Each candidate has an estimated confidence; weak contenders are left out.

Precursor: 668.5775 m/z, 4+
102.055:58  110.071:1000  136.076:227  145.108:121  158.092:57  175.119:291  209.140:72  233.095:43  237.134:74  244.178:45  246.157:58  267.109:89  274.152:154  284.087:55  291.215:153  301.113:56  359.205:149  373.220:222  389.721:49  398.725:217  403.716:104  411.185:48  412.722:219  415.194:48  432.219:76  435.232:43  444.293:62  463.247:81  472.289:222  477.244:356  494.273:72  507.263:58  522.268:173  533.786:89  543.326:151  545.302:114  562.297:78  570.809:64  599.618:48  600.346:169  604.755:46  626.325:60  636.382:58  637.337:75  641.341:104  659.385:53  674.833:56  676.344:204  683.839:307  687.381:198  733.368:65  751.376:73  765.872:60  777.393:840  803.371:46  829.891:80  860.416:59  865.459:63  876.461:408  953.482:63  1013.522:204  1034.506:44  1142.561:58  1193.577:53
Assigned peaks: immonium H 110.071 | y6 777.393 | y7 876.461 | b8^2 477.244 | b12^2 683.839 | y1 175.119 | immonium Y 136.076 | b2 373.220 | b3 472.289 | b7^2 412.722 | y8 1013.522 | y5 676.344 | b6 687.381 | b5 600.346 | b1 274.152 | b4 543.326 | whole tag 145.108 | y4 545.302 | b7-H2O^2 403.716 | int. HE 267.109 | b9^2 533.786 | b14^2 829.891 | b10^2 562.297 | y3 432.219 | int. HV 237.134 | int. HV-CO 209.140 | b8 953.482 | a3 444.293 | b11^2 626.325 | a1 246.157 | immonium E 102.055 | y9 1142.561 | y8^2 507.263 | y1-NH3 158.092 | b12-H2O^2 674.833 | int. GQD 301.113 | a6 659.385 | y3-NH3 415.194 | y13^2 803.371 | int. TM 233.095
Ranked matches:
1) (+144.10)-EVVAGSHELGQDYEHVTMLQER	very high, 99%
Explained intensity: 78% | Bond coverage: 20 of 21 | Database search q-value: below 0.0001 | Protein match: Spectrin beta chain, non-erythrocytic 1 (Sptbn1, Q62261) | Position in protein: 1718-1739 | Neutral mass: 2670.281 Da | Order not shown by the fragments: Q20-E21

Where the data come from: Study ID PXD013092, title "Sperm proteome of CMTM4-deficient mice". The material is from Mus musculus. Recorded for this sample: material: sperm; itraq mix: Cmtm4 knockout and wild type. The protease here was trypsin. Spectra were acquired on Q Exactive.